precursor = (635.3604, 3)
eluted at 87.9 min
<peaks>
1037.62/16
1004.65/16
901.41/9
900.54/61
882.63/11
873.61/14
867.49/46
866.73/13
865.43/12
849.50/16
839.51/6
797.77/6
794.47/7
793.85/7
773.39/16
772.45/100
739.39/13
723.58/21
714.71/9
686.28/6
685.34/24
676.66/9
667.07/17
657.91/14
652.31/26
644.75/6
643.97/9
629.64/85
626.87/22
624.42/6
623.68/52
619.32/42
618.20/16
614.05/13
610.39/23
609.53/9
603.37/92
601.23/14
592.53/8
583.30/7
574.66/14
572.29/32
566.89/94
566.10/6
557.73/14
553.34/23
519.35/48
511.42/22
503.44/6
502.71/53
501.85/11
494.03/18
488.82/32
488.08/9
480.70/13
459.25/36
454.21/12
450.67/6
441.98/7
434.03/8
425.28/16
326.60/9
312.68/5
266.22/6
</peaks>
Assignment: (tmt)-SHVVSQHQSLLGNIR
Match probability: 0.99
Mass error: +0.2 ppm
Bond coverage: 13 of 14
Interpreted peaks: y7 772.45 | b8++ 566.89 | p-H2O+++ 629.64 | y8 900.54 | b7++ 502.71 | y9++ 519.35 | b6 867.49 | y4 459.25 | y5 572.29 | b4 652.31 | y6 685.34 | b3 553.34 | b9++ 610.39 | y11++ 626.87 | b11++ 723.58 | b10++ 667.07 | y7 13C 773.39 | b6-H2O 849.50 | b7 1004.65 | y9 1037.62 | b10-H2O++ 657.91 | b5 739.39 | b14++ 865.43 | b2 454.21 | b12+++ 501.85 | b4++ 326.60 | y8 13C 901.41 | y12++ 676.66 | y8-H2O++ 441.98 | y14++ 794.47 | y10++ 583.30 | a4 624.42 | y6 13C 686.28 | y8++ 450.67 | a6 839.51

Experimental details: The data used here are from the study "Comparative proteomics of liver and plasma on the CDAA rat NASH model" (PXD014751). Source species: Rattus norvegicus. Conditions of this sample: strain: Han Wistar (RjHan:WI); time: 12 weeks on diet; diet: CDAA and CSAA animals mixed in one TMT plex. The proteins underwent trypsin digestion. Instrument used: Orbitrap Fusion Lumos. Fragmentation used: CID. Fragments were measured at unit resolution, so match them within 0.5 m/z.